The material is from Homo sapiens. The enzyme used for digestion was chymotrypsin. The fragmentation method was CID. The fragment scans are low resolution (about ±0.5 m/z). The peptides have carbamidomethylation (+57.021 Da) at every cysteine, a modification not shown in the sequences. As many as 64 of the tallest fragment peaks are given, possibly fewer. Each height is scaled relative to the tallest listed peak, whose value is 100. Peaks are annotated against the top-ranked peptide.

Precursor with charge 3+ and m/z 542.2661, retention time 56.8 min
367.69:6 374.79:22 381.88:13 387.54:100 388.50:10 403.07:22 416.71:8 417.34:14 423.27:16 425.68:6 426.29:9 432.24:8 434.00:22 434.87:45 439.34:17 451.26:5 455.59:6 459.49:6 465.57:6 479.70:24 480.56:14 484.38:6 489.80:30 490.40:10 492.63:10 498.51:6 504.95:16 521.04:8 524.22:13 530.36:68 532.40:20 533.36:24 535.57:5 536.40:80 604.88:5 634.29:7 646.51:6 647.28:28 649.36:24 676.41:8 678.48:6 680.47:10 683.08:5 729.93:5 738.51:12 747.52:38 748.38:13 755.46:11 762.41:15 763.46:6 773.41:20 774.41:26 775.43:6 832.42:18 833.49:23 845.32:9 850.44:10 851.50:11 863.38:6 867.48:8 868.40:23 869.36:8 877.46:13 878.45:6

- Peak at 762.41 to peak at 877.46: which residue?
  It works out to 115.05, which fits aspartate (D) (residue mass 115.03).

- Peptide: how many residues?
  Peptide length = 13 residues.

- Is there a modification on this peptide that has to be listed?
  No, nothing to report.

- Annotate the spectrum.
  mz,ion
417.34,y3 +REL
532.40,y4 +D
647.28,y5 +D
374.79,y6^2+ +T
863.38,y7 +D
432.24,y7^2+
678.48,y11^2+
649.36,b5
762.41,b6 +L
381.88,b6^2+
877.46,b7 +D
439.34,b7^2+
489.80,b8^2+ +T
604.88,b10^2+ +DD
683.08,b11^2+ +R
747.52,b12^2+ +E
738.51,b12-18^2+
536.40,precursor-18^3+
763.46,b6 isotope
878.45,b7 isotope

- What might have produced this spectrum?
  LRYTDLDTDDREL
Estimated confidence: confident

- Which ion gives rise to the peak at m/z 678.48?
  mz=678.48; ion=y11^2+; description=the last 11 residues (YTDLDTDDREL), charge 2+

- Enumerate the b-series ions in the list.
  b5, b6, b7, b8, b10, b11 and b12.

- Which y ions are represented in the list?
  y3, y4, y5, y6, y7 and y11.